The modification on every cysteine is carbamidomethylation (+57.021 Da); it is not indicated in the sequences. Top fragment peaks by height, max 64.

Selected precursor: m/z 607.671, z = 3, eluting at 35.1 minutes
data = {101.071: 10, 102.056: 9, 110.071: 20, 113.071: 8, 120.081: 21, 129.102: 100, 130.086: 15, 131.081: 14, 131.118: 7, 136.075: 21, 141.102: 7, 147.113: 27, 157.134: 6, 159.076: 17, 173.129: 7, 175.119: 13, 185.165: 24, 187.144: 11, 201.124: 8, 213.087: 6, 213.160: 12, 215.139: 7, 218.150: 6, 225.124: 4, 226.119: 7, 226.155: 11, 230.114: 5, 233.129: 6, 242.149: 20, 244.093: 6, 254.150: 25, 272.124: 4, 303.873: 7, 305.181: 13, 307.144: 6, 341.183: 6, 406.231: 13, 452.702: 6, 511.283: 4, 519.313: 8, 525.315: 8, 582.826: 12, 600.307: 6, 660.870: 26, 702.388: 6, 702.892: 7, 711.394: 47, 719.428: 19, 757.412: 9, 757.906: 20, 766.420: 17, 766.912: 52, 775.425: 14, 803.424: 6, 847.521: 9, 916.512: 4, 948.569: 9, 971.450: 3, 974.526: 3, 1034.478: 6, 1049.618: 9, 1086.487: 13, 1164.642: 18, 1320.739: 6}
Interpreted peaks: 147.11: y1+; 305.18: y3+; 406.23: y4+; 519.31: y5+; 719.43: y7+; 847.52: y8+; 948.57: y9+; 1049.62: y10+; 525.32: y10++; 1164.64: y11+; 582.83: y11++; 1320.74: y13+; 660.87: y13++; 711.39: y14++; 775.43: y15++; 159.08: b2+; 129.10: y1-H2O+; 130.09: y1-NH3+; 702.39: y14-H2O++; 766.42: y15-H2O++; 766.91: y15-NH3++; 254.15: b3-H2O+; 131.08: a2+; 173.13: int. TV-CO; 185.17: int. VL-CO; 187.14: int. TI-CO; 201.12: int. TV; 213.16: int. VL; 215.14: int. TI; 230.11: int. QT; 242.15: int. IQ; 272.12: int. GVD; 101.07: imm(Q); 702.89: y14-H2O++ iso1
ID: GTIQTGVDTTKTVLTGTK (prob. 0.99)
Share of listed intensity explained: 70%
Bond coverage: 13 of 17
Measured neutral mass: 1819.991 Da

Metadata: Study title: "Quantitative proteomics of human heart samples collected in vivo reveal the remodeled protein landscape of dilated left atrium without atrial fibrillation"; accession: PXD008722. This sample is of Homo sapiens origin. The sample: material: right atrium biopsy; clinical group: mitral valve regurgitation; fraction: 11. The protease used was trypsin. Spectra were recorded on Q Exactive using HCD fragmentation.